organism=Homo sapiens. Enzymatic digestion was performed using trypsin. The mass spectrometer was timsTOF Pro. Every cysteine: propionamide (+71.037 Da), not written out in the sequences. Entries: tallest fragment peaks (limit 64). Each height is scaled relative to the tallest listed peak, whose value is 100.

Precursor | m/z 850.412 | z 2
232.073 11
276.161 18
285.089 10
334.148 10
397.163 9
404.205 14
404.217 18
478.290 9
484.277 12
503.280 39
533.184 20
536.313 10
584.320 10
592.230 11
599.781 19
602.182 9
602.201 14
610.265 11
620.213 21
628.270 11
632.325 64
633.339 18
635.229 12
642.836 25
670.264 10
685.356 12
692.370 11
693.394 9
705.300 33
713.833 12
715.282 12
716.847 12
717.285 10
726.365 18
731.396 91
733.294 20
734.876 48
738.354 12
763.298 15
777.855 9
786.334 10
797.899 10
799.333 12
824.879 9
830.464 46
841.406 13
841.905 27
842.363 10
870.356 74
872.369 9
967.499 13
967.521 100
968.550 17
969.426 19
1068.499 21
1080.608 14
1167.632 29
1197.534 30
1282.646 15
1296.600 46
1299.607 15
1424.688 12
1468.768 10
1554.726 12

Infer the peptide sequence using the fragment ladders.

The precursor's neutral mass is 1698.809 Da, given m/z 850.412 and charge 2+.

y ions in order from the C-terminus, measured from water plus a proton (19.018):
y 404.217: +385.199 = a gap of unknown composition
y 503.280: +99.063 = V
y 632.325: +129.045 = E
y 731.396: +99.071 = V
y 830.464: +99.068 = V
y 967.521: +137.057 = H
y 1080.608: +113.087 = L/I
y 1167.632: +87.024 = S
y 1282.646: +115.014 = D
From the end of the y ladder to the whole peptide (MH+): 417.17 = a gap of unknown composition

b ladder (N-terminus first), start = proton (1.007):
b2 232.073: +231.066 = a gap consistent with C(+71.04) + G
b4 533.184: +301.111 = a gap consistent with D + W
b5 620.213: +87.029 = S
b6 733.294: +113.081 = L/I
b7 870.356: +137.062 = H
b8 969.426: +99.070 = V
b9 1068.499: +99.073 = V
b10 1197.534: +129.035 = E
b11 1296.600: +99.066 = V
Subtract the last b ion from the whole peptide (MH+, less water): 385.21 = a gap of unknown composition

The complement of y 1282.646 lies 186.11 from b 232.073: W

Putting the steps together: [231.066]WDSLHVVEV[385.199]. This is not a full sequence. Any L could be I.

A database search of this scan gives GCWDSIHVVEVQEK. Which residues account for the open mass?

GC(pam) accounts for the 231.066 gap (calc. 231.068).
QEK accounts for the 385.199 gap (calc. 385.196).
The whole peptide comes to 1698.804 Da, against 1698.809 measured.

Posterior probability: 0.99
Ion assignments: {"b2": 232.073, "y3": 404.217, "y4": 503.280, "b4": 533.184, "y10²⁺": 584.320, "b5-H2O": 602.201, "b5": 620.213, "y5": 632.325, "a6": 705.300, "b6-H2O": 715.282, "y12-NH3²⁺": 726.365, "y6": 731.396, "b6": 733.294, "y12²⁺": 734.876, "y7": 830.464, "p-H2O²⁺": 841.406, "p-NH3²⁺": 841.905, "a7": 842.363, "b7": 870.356, "y8": 967.521, "b8": 969.426, "b9": 1068.499, "y9": 1080.608, "y10": 1167.632, "b10": 1197.534, "y11": 1282.646, "b11": 1296.600, "b12": 1424.688, "y12": 1468.768}